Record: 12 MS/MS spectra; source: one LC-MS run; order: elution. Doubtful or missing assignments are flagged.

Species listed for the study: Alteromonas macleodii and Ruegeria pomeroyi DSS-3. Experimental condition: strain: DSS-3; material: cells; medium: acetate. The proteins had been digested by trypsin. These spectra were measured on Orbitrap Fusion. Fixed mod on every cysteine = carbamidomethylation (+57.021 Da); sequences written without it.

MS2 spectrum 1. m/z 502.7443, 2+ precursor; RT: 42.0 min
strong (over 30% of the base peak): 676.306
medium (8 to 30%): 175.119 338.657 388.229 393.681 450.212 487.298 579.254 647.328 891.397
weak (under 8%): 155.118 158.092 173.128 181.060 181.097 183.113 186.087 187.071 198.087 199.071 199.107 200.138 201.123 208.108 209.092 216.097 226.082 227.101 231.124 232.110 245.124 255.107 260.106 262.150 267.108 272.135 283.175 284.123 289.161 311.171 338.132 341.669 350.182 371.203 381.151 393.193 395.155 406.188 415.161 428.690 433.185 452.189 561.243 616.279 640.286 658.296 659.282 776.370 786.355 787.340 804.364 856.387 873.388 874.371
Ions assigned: y1 +R = 175.119, y2 +S = 262.150, y3 +M = 393.193, y4 +G = 450.212, y5 +E = 579.254, y6 +P = 676.306, y6^2 = 338.657, y7 +Q = 804.364, y8 +S = 891.397, b2 +IS = 201.123, y1-NH3 = 158.092, y2-NH3 = 245.124, y4-NH3 = 433.185, y5-H2O = 561.243, y6-H2O = 658.296, y6-NH3 = 659.282, y7-H2O = 786.355, y7-NH3 = 787.340, y7-H2O^2 = 393.681, y8-H2O = 873.388, y8-NH3 = 874.371, b2-H2O = 183.113, b3-H2O = 311.171, a2 = 173.128, internal EG = 187.071, internal SQ-H2O = 198.087, internal PE-CO = 199.107, internal PE-H2O = 209.092, internal SQ = 216.097, internal PE = 227.101, internal PEG = 284.123, internal PEGM = 415.161
Peptide call: ISQPEGMSR (0.99)
Share of listed intensity explained: 75%; Bond coverage: 8 of 8; Order taken from the database: none
Probable co-eluting peptide: FKHENAECVVNR (3+, m/z 501.58): y2 = 289.161, y3 = 388.229, y4 = 487.298, y5 = 647.328, y6 = 776.370

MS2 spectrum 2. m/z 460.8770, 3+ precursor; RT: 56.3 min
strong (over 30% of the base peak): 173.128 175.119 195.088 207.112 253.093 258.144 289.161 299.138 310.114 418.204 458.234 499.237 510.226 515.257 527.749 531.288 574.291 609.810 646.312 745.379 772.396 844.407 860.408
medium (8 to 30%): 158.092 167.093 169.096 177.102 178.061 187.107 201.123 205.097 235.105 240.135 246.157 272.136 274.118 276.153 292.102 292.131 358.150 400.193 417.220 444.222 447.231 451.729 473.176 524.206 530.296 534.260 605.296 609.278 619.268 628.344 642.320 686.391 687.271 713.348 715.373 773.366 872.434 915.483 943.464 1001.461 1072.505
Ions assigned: y1 +R = 175.119, y2 +N = 289.161, y3 +E = 418.204, y4 +L = 531.288, y5 +D = 646.312, y6 +V = 745.379, y7 +D = 860.408, y8^2 +H = 499.237, y9^2 +G = 527.749, y10^2 +Y = 609.278, y1-NH3 = 158.092, y2-NH3 = 272.136, y3-H2O = 400.193, a2 = 299.138, internal GHD = 310.114, internal YGH = 358.150, internal YGHD = 473.176
Peptide call: YYGHDVDLENR (0.99)
Share of listed intensity explained: 40%; Bond coverage: 10 of 10; Order taken from the database: none

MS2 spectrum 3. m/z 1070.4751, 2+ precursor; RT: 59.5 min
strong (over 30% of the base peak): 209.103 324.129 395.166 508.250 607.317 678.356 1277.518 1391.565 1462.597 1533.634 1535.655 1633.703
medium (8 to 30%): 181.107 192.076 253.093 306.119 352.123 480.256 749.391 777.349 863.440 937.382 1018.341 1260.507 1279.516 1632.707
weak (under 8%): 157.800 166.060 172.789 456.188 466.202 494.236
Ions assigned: y7 = 777.349, y8 +C = 937.382, y11 +PNE = 1277.518, y12 +N = 1391.565, y13 +A = 1462.597, y14 +A = 1533.634, y15 +V = 1632.707, b2 +AH = 209.103, b3 +D = 324.129, b4 +A = 395.166, b5 +L = 508.250, b6 +V = 607.317, b7 +A = 678.356, b8 +A = 749.391, b9 +N = 863.440, b3-H2O = 306.119, a2 = 181.107, a5 = 480.256, internal HD = 253.093, y15 iso1 = 1633.703
Peptide call: AHDALVAANPNECGNCGELK (0.99)
Share of listed intensity explained: 84%; Bond coverage: 10 of 19; Order taken from the database: A1-H2, P10-E12, G14-K20

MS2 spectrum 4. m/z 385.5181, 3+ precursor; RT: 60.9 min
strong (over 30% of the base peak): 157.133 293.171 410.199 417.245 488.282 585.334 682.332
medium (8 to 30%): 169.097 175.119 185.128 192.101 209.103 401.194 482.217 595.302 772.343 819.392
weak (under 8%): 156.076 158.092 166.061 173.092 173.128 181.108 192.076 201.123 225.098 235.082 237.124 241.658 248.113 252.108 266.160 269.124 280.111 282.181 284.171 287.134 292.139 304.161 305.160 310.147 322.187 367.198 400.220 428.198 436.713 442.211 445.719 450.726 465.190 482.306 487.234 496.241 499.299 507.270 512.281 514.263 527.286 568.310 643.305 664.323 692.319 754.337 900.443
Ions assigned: y1 +R = 175.119, y2 +F = 322.187, y3 +C = 482.217, y4 +L = 595.302, y5 +S = 682.332, y6 +H = 819.392, y6^2 = 410.199, y7^2 +A = 445.719, y8^2 +T = 496.241, y1-NH3 = 158.092, y2-NH3 = 305.160, y3-NH3 = 465.190, y5-H2O = 664.323, y6-H2O^2 = 401.194, y7-H2O^2 = 436.713, y8-H2O^2 = 487.234, a2 = 237.124
Peptide call: YTAHSLCFR (0.99)
Share of listed intensity explained: 29%; Bond coverage: 8 of 8; Order taken from the database: none
Probable co-eluting peptide: AALKEEFGYK (3+, m/z 385.87): y3 = 367.198, y4 = 514.263, y5 = 643.305, y7 = 900.443

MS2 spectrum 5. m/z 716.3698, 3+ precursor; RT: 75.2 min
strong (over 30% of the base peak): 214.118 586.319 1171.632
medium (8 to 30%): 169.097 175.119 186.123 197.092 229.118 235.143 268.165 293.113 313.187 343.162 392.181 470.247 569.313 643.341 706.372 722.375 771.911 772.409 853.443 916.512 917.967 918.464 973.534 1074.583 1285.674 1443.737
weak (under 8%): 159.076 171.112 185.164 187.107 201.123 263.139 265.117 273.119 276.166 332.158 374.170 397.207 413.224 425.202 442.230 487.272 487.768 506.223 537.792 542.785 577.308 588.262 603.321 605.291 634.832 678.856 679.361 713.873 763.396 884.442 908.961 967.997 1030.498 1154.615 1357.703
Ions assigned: y1 +R = 175.119, y2 +T = 276.166, y3 +H = 413.224, y4 +G = 470.247, y5 +V = 569.313, y6 +H = 706.372, y8 +PL = 916.512, y9 +G = 973.534, y9^2 = 487.272, y10 +T = 1074.583, y10^2 = 537.792, y11 +P = 1171.632, y11^2 = 586.319, y12 +N = 1285.674, y12^2 = 643.341, y13^2 +A = 678.856, y14 +S = 1443.737, y14^2 = 722.375, y15^2 +V = 771.911, y16^2 +Y = 853.443, y17^2 +E = 917.967, b2 +VN = 214.118, b3 +V = 313.187, b4 +E = 442.230, b5 +Y = 605.291, y11-NH3 = 1154.615, y11-H2O^2 = 577.308, y12-NH3^2 = 634.832, y15-NH3^2 = 763.396, y17-H2O^2 = 908.961, b2-NH3 = 197.092, b4-NH3 = 425.202, b5-NH3 = 588.262, a2 = 186.123, internal SA = 159.076, internal VS-H2O = 169.097, internal VS = 187.107, internal VE-CO = 201.123, internal VE = 229.118, internal YV-CO = 235.143, internal YV = 263.139, internal EY-CO = 265.117, internal GPL = 268.165, internal SAN = 273.119, internal EY = 293.113, internal NVE = 343.162, internal VEY-H2O = 374.170, internal VEY = 392.181, internal NVEY = 506.223, internal PTGPLH = 603.321, y13^2 iso1 = 679.361, y15^2 iso1 = 772.409, y17^2 iso1 = 918.464
Peptide call: VNVEYVSANPTGPLHVGHTR (0.99)
Share of listed intensity explained: 93%; Bond coverage: 17 of 19; Order taken from the database: V1-N2, P13-L14

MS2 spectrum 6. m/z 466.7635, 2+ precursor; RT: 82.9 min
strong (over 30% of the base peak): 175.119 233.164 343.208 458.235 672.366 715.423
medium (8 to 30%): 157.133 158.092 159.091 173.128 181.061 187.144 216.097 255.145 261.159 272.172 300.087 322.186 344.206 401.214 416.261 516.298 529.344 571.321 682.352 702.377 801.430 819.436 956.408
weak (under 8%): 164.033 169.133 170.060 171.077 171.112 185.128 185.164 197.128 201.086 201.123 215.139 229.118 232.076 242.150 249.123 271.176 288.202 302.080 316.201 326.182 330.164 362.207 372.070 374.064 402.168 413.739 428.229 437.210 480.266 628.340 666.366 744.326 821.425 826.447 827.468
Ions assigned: y1 +R = 175.119, y2 +P = 272.172, y3 +A = 343.208, y4 +D = 458.235, y5 +L = 571.321, y6 +T = 672.366, y7 +F = 819.436, b2 +LF = 261.159, b3 +T = 362.207, y1-NH3 = 158.092, y2-NH3 = 255.145, y3-NH3 = 326.182, y7-H2O = 801.430, y7-H2O^2 = 401.214, a2 = 233.164, internal TL-CO = 187.144, internal TL-H2O = 197.128, internal LD-CO = 201.123, internal TL = 215.139, internal LD = 229.118, internal FT = 249.123, internal TLD = 330.164
Peptide call: LFTLDAPR (0.99)
Share of listed intensity explained: 60%; Bond coverage: 7 of 7; Order taken from the database: none

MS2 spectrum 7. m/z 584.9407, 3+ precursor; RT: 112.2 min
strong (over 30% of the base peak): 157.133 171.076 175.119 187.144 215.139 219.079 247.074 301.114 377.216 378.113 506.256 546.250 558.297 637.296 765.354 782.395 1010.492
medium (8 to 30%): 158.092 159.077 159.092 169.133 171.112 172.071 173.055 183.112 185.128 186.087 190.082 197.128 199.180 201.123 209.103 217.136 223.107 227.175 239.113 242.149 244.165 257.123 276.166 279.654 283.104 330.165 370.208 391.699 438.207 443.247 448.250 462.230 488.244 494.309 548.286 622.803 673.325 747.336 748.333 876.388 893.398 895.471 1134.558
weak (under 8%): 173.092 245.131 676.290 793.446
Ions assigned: y1 +R = 175.119, y2 +T = 276.166, y3 +T = 377.216, y4 +E = 506.256, y5 +M = 637.296, y6 +Q = 765.354, y10 = 1134.558, b2 +DM = 247.074, b3 +M = 378.113, y1-NH3 = 158.092, y4-H2O = 488.244, y6-H2O = 747.336, y6-NH3 = 748.333, y7-NH3 = 876.388, y7-H2O^2 = 438.207, y11-H2O^2 = 622.803, a2 = 219.079, internal GAL = 242.149, internal QGA = 257.123, internal LQQ = 370.208
Peptide call: DMMLQGALQQMETTR (0.99)
Share of listed intensity explained: 40%; Bond coverage: 9 of 14; Order taken from the database: D1-M2, L4-Q5, G6-Q9

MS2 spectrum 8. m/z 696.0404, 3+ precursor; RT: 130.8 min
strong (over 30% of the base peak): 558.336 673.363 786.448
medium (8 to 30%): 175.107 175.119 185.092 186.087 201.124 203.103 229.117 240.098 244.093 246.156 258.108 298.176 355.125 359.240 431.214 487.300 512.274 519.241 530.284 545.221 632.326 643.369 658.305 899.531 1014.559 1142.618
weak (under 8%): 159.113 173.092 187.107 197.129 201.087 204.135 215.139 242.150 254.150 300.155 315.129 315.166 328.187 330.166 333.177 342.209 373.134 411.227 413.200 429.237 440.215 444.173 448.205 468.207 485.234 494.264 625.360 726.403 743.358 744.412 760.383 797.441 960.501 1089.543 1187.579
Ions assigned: y1 +R = 175.119, y2 +A = 246.156, y3 +L = 359.240, y4 +Q = 487.300, y5 +A = 558.336, y6 +D = 673.363, y7 +L = 786.448, y8 +L = 899.531, y9 +D = 1014.559, y10 +Q = 1142.618, b2 +TT = 203.103, b4 +LD = 431.214, b5 +V = 530.284, b6 +L = 643.369, b7 +T = 744.412, b11 = 1187.579, b2-H2O = 185.092, b3-H2O = 298.176, b4-H2O = 413.200, b5-H2O = 512.274, b6-H2O = 625.360, b7-H2O = 726.403, b8-H2O = 797.441, a2 = 175.107, internal TA = 173.092, internal TL-H2O = 197.129, internal AE = 201.087, internal LD-CO = 201.124, internal TL = 215.139, internal LD = 229.117, internal EQ-H2O = 240.098, internal QL = 242.150, internal QD = 244.093, internal EQ = 258.108, internal LDA = 300.155, internal DAQ = 315.129, internal LDV = 328.187, internal TLD = 330.166, internal EQD-H2O = 355.125, internal EQD = 373.134, internal TLDV = 429.237, internal AEQD = 444.173
Peptide call: TTLDVLTAEQDLLDAQLAR (0.99)
Share of listed intensity explained: 79%; Bond coverage: 15 of 18; Order taken from the database: L3-D4, A8-E9
Probable co-eluting peptide: ANADLIGTIQESLQIADEGK (3+, m/z 696.03): b2 = 186.087, y2 = 204.135, y3 = 333.177, y4 = 448.205, b5 = 485.234, y5 = 519.241, y6 = 632.326, y7 = 760.383, y9 = 960.501, y10 = 1089.543

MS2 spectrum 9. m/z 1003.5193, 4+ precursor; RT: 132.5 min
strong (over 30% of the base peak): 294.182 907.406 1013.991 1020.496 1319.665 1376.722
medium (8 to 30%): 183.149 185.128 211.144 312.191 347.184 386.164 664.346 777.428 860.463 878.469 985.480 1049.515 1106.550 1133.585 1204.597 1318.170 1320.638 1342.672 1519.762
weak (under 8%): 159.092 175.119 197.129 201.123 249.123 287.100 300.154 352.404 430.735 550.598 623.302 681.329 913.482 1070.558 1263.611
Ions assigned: y13 = 1342.672, y18^2 = 985.480, y19^2 +G = 1013.991, y20^2 +A = 1049.515, y25^2 = 1318.170, b6 = 664.346, b7 +L = 777.428, b8 +T = 878.469, b12 = 1263.611, b13 +L = 1376.722, y4-NH3^2 = 201.123, y23-NH3^2 = 1204.597, b3-H2O = 347.184, b8-H2O = 860.463, b8-H2O^2 = 430.735, internal GND = 287.100, internal PLT-H2O = 294.182, internal IAD = 300.154, internal PLT = 312.191
Peptide call: HVQIADLTVGNDLPLTIIAGPCQLESADHAQMIAGTLK (0.60); alternatively anything else (0.40)

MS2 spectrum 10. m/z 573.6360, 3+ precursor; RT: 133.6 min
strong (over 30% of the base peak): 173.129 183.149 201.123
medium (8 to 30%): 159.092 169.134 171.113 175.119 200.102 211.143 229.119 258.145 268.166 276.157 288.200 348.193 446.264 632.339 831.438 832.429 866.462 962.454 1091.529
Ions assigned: y2 +EK = 276.157, y4 +AV = 446.264, y5 +W = 632.339, y7 +AQ = 831.438, b2 +SL = 201.123, b3 +F = 348.193, y2-H2O = 258.145, a2 = 173.129, internal IG = 171.113, internal PI-CO = 183.149, internal AQ = 200.102, internal PI = 211.143, internal VE = 229.119, internal PIG = 268.166, Imm-W = 159.092
Peptide call: SLFAPIGAMAQWAVEK (0.90)
Share of listed intensity explained: 79%; Bond coverage: 6 of 15; Order taken from the database: S1-L2, A4-M9, A10-Q11, A13-V14, E15-K16

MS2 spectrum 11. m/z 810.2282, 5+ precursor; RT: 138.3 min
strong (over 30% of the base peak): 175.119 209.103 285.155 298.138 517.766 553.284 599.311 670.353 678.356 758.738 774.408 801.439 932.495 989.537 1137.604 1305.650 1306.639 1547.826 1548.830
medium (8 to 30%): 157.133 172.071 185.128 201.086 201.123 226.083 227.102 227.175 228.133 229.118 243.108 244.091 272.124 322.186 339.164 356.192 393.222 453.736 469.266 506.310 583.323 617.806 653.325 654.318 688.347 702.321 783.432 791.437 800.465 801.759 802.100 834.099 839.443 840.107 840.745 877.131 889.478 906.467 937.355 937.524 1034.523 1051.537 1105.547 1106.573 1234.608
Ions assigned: y1 +R = 175.119, y7 = 800.465, y8 +H = 937.524, y8^2 = 469.266, y14 = 1547.826, y14^2 = 774.408, y17^2 +STK = 932.495, y21^2 = 1137.604, y21^3 = 758.738, y23^3 +GA = 801.439, y24^3 +N = 839.443, y25^3 +L = 877.131, b2 +AH = 209.103, b3 +I = 322.186, b4 +A = 393.222, b5 +L = 506.310, b7 +GD = 678.356, b8 +L = 791.437, b9 +D = 906.467, b9^2 = 453.736, b10 +Q = 1034.523, b10^2 = 517.766, b11 +A = 1105.547, b11^2 = 553.284, b12 +E = 1234.608, b12^2 = 617.806, b13 +A = 1305.650, b13^2 = 653.325, b25^3 = 834.099, y7-NH3 = 783.432, internal IA-CO = 157.133, internal NG = 172.071, internal IA = 185.128, internal AE = 201.086, internal IS = 201.123, internal PE = 227.102, internal IL = 227.175, internal LN = 228.133, internal DL = 229.118, internal NGA = 243.108, internal DQ = 244.091, internal AEA = 272.124, internal LNG = 285.155, internal PAE = 298.138, internal LNGA = 356.192, y14 iso1 = 1548.830
Peptide call: AHIALGDLDQAEAILNGAPAEISTKPELEAAHAQLELAR (0.99)
Share of listed intensity explained: 78%; Bond coverage: 20 of 38; Order taken from the database: A1-H2, G6-D7, G17-A18, P19-I22, S23-K25, P26-A31, A33-A38

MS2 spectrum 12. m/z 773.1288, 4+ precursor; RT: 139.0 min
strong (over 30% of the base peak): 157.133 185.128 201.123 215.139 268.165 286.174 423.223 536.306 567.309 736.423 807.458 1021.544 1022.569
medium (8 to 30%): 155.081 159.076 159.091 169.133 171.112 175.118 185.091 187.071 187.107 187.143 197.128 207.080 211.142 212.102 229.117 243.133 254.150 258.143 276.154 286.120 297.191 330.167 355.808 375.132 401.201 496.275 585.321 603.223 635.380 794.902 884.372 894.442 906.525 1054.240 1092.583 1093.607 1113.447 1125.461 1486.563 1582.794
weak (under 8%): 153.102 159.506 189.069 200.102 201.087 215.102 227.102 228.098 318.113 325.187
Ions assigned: y2 +EK = 276.154, y3 +F = 423.223, y4 +L = 536.306, y5 +V = 635.380, y6 +T = 736.423, y7 +A = 807.458, y8 +V = 906.525, y9 +D = 1021.544, y10 +A = 1092.583, b2 +AL = 185.128, b3 +T = 286.174, b6 +LDA = 585.321, y2-H2O = 258.143, b3-H2O = 268.165, b5-H2O = 496.275, b6-H2O = 567.309, a2 = 157.133, internal DA-CO = 159.076, internal VA = 171.112, internal DA = 187.071, internal DV-CO = 187.107, internal LT-CO = 187.143, internal GM = 189.069, internal LT-H2O = 197.128, internal TV = 201.123, internal DV = 215.102, internal LT = 215.139, internal LD = 229.117, internal GMP = 286.120, internal MAD = 318.113, internal TLD = 330.167, internal GMAD = 375.132, internal TLDA = 401.201, internal PMGMAD = 603.223
Peptide call: ALTLDAIAAANSGHSGMPMGMADVATVLFEK (0.90)
Share of listed intensity explained: 72%; Bond coverage: 12 of 30; Order taken from the database: A1-L2, L4-A6, I7-M21, E30-K31